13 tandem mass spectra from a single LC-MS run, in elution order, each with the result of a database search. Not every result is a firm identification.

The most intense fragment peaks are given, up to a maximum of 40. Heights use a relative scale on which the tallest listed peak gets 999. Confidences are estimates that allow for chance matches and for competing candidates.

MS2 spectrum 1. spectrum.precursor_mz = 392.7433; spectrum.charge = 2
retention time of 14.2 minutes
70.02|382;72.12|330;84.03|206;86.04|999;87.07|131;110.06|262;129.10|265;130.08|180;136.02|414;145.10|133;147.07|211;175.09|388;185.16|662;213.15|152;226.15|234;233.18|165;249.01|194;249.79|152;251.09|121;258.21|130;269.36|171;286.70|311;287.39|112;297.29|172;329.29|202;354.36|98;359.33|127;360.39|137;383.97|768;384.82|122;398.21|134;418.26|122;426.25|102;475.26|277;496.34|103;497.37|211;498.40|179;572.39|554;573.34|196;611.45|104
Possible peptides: no reliable match
Measured neutral mass: 783.472 Da

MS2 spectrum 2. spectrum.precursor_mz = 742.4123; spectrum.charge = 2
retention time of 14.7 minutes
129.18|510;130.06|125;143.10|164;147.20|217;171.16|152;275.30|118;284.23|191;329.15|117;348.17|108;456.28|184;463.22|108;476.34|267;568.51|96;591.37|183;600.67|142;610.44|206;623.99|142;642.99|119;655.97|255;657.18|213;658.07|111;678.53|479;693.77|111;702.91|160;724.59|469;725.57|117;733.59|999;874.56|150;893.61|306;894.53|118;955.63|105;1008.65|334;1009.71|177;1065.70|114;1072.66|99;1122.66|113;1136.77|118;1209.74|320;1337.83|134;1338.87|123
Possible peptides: not identified
Measured neutral mass: 1482.810 Da

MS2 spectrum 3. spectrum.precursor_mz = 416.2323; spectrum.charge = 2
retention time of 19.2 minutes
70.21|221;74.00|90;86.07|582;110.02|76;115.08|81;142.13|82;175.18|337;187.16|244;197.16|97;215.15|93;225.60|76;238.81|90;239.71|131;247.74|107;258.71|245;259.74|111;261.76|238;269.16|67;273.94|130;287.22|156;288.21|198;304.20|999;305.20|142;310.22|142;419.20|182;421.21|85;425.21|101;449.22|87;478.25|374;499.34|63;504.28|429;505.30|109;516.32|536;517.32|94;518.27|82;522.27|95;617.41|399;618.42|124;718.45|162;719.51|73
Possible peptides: none found
Measured neutral mass: 830.450 Da

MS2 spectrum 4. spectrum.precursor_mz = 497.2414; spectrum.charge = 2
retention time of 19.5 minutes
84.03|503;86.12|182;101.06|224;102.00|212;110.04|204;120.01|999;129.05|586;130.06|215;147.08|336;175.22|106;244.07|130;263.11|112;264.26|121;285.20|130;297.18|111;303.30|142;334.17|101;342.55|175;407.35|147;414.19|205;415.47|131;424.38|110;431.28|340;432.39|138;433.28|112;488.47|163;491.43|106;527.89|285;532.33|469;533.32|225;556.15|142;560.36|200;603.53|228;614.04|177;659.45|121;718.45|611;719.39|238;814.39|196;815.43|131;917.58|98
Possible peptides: no peptide assigned
Measured neutral mass: 992.468 Da

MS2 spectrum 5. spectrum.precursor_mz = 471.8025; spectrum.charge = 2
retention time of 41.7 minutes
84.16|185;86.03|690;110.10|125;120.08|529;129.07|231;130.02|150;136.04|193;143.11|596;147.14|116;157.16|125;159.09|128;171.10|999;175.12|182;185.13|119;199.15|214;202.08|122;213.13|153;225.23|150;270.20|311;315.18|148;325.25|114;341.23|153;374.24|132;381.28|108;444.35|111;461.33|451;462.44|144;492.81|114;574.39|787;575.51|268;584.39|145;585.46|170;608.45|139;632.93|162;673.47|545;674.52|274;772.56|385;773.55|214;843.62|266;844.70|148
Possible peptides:
* VAVVISNLK, probability 0.99
Modifications: none
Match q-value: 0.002
Measured neutral mass: 941.590 Da
Fragment annotation: 86.03 Imm-L/I | 129.07 y1-H2O | 143.11 a2 | 147.14 y1 | 171.10 b2 | 270.20 b3 | 374.24 y3 | 461.33 y4 | 462.44 y4 isotope | 574.39 y5 | 575.51 y5 isotope | 673.47 y6 | 674.52 y6 isotope | 772.56 y7 | 773.55 y7 isotope | 843.62 y8 | 844.70 y8 isotope

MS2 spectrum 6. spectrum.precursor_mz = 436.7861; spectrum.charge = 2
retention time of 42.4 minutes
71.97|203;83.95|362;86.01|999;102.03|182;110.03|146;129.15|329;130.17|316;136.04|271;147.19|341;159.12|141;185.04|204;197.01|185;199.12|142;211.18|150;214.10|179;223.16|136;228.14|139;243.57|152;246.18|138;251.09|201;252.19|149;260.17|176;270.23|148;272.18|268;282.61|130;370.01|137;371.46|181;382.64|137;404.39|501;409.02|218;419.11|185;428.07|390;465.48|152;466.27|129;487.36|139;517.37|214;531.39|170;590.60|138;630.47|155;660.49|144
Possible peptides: unassigned
Measured neutral mass: 871.558 Da

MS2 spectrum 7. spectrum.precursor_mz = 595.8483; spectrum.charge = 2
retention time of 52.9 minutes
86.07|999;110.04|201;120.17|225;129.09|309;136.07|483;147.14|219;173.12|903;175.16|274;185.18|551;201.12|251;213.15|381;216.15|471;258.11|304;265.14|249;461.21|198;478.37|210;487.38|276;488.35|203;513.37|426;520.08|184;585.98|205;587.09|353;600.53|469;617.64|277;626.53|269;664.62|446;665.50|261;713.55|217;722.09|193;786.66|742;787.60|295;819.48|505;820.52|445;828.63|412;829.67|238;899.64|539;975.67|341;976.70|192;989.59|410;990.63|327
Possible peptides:
* TNFDIIALRK, probability 0.98
Modifications: none
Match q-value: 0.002
Measured neutral mass: 1189.682 Da
Fragment annotation: 86.07 Imm-L/I | 120.17 Imm-F | 129.09 y1-H2O | 147.14 y1 | 216.15 b2 | 461.21 b4-NH3 | 478.37 b4 | 487.38 y4 | 587.09 precursor-H2O 2+ | 600.53 y5 | 713.55 y6 | 828.63 y7 | 829.67 y7 isotope | 975.67 y8 | 976.70 y8 isotope

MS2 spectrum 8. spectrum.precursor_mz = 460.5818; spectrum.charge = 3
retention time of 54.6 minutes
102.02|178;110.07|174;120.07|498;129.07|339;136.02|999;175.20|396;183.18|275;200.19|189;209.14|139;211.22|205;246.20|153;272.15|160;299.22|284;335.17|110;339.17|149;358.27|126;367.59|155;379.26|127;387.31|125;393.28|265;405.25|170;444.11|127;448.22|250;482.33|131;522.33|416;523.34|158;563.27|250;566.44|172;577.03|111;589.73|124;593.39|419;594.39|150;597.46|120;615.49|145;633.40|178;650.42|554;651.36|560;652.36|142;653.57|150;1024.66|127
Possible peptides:
* NLKPLYEEFAR, probability 0.99
Modifications: none
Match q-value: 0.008
Measured neutral mass: 1378.724 Da
Fragment annotation: 120.07 Imm-F | 136.02 Imm-Y | 175.20 y1 | 200.19 a2 | 211.22 b2-NH3 | 246.20 y2 | 339.17 b3-NH3 | 393.28 y3 | 522.33 y4 | 523.34 y4 isotope | 566.44 b5 | 577.03 y9 2+ | 633.40 y10 2+ or y5-H2O | 651.36 y5 | 652.36 y5 isotope | 1024.66 y8

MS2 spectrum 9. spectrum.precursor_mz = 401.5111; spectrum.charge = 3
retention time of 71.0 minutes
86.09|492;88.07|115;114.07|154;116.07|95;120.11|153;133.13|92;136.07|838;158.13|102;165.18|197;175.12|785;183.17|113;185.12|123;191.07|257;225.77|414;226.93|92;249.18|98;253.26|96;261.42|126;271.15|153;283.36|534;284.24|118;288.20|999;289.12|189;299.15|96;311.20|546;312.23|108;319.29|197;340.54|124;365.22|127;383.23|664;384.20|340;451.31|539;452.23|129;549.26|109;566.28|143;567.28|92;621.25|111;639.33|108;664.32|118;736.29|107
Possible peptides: none found
Measured neutral mass: 1201.511 Da

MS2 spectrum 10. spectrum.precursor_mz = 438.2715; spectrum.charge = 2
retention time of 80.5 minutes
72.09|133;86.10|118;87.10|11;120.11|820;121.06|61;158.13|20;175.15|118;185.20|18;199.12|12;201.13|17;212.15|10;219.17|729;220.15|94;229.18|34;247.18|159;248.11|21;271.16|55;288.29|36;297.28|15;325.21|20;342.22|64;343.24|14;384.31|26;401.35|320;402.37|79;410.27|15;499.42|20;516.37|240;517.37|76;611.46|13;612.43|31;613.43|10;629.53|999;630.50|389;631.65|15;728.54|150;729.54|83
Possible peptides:
* FVLDLLR, probability 0.50
* FVIDLLR, probability 0.50
The sequence fits with Ile and with Leu.
Measured neutral mass: 874.528 Da
Fragment annotation under the best match: 72.09 Imm-V | 86.10 Imm-L/I | 175.15 y1 | 219.17 a2 | 229.18 b2-H2O | 247.18 b2 | 271.16 y2-NH3 | 288.29 y2 | 342.22 b3-H2O | 384.31 y3-NH3 | 401.35 y3 | 402.37 y3 isotope | 499.42 y4-NH3 | 516.37 y4 | 517.37 y4 isotope | 611.46 y5-H2O | 612.43 y5-NH3 | 613.43 y5-NH3 isotope | 629.53 y5 | 630.50 y5 isotope | 728.54 y6 | 729.54 y6 isotope

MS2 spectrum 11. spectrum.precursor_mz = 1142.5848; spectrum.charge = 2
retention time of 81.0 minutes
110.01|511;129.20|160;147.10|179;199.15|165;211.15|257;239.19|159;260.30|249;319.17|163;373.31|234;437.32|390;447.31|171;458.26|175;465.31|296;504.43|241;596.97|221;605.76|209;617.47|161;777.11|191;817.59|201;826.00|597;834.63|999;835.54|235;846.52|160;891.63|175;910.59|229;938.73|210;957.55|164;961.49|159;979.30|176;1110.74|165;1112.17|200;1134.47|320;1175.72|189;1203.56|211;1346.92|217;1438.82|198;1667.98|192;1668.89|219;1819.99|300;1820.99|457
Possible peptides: no confident match
Measured neutral mass: 2283.155 Da

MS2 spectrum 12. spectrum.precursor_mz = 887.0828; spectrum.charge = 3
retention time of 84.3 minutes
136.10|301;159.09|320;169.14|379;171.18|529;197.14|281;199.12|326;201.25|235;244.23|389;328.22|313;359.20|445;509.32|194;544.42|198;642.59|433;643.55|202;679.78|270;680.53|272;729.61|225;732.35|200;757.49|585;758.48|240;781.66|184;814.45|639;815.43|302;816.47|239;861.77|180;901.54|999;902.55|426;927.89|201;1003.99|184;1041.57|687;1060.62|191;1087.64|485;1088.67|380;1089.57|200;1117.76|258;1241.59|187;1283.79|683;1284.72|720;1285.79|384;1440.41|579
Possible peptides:
* SLYFAM[Oxidation]TSGDTSVPVWSGPSVDSPR, probability 0.90
Modifications: oxidation on M6
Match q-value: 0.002
Measured neutral mass: 2658.227 Da
Fragment annotation: 136.10 Imm-Y | 159.09 Imm-W | 201.25 b2 | 359.20 y3 | 544.42 y10 2+ | 642.59 y12 2+ | 679.78 b13-H2O 2+ | 757.49 y7 | 758.48 y7 isotope | 814.45 y8 | 815.43 y8 isotope | 901.54 y9 | 902.55 y9 isotope | 1087.64 y10 | 1088.67 y10 isotope | 1283.79 y12

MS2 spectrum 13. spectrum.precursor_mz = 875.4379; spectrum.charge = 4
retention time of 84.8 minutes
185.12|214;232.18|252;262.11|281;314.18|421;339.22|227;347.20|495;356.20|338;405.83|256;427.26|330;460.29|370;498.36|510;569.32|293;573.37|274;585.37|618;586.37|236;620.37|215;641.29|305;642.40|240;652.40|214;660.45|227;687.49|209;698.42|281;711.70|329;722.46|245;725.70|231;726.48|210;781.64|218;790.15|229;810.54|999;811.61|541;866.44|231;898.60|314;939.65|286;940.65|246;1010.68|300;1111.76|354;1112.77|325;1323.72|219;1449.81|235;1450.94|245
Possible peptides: no reliable match
Measured neutral mass: 3497.722 Da

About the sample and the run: The sample derives from Toxoplasma gondii. Digest: trypsin. The instrument used was Orbitrap Eclipse. Fragment masses are of low resolution, good to about 0.5 m/z.